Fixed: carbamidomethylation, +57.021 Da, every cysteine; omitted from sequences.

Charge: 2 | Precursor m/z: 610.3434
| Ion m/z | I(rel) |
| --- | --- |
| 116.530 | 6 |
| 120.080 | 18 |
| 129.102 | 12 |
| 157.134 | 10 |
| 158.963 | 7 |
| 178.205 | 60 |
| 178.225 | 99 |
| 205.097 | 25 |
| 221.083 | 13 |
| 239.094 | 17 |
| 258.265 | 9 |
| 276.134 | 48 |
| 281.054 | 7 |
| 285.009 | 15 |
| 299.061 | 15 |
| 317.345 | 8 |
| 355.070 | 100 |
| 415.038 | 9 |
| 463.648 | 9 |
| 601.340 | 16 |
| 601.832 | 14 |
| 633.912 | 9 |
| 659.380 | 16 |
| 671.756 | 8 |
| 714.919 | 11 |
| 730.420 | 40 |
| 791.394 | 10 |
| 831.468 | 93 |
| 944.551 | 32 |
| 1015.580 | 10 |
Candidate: FGALTAEK(gg)LR
Est. probability: 99%
Formula: C54H90N16O16; Theoretical neutral mass: 1218.6721 Da; Matched intensity: 42%; Source protein: Acyl-protein thioesterase 2 (LYPLA2, O95372); Location: 183-192; Protein's organism: Homo sapiens; Observed mass: 1218.672 Da
What each peak is: 659.380: y4, 730.420: y5, 831.468: y6, 944.551: y7, 1015.580: y8, 205.097: b2, 276.134: b3, 601.340: precursor-H2O^2+, 601.832: precursor-NH3^2+, 120.080: imm(F)

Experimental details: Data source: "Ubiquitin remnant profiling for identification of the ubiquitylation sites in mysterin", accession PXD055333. The analysed material came from Homo sapiens. Experimental condition: strain: HEK293T; material: cells; genotype: mysterin RING finger mutant (H4014N) overexpression; extract: K-ε-GG ubiquitin remnant peptide enrichment. The protease used was trypsin. The instrument in this experiment was Orbitrap Fusion Lumos; ions were fragmented by HCD.